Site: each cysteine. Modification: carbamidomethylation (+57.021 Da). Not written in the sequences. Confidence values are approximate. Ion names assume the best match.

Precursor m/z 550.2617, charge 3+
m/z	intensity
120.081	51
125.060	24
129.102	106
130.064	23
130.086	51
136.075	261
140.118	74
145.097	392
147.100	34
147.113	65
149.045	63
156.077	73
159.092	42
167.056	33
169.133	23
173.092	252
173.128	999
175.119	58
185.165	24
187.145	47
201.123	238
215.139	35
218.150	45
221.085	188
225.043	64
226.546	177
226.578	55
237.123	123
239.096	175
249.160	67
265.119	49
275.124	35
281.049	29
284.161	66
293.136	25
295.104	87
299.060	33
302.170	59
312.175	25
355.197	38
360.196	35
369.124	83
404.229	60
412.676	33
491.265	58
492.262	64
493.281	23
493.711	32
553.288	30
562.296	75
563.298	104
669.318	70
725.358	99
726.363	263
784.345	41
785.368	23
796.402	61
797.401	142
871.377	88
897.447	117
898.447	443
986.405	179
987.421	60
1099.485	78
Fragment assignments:
136.075,immonium Y
145.097,a2
159.092,immonium W
173.092,b2
175.119,y1
312.175,y2
493.711,y8 2+
669.318,y5
784.345,y6
871.377,y7
986.405,y8
1099.485,y9
Candidates, best first:
  TALTYIDSDGNWHR [99%]
Formula: C72H105N21O24
Calculated monoisotopic mass: 1647.7641 Da
Share of listed intensity explained: 23%
Backbone bonds with an ion: 8 of 13
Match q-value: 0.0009
Residues whose order the peaks leave open: T1-A2, L3-Y5, G10-W12

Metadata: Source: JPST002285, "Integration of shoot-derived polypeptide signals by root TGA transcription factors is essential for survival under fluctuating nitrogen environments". The sample material stems from Arabidopsis thaliana. Digestion was done with trypsin. Mass spectrometer: Orbitrap Exploris 480. Fragmentation method: HCD.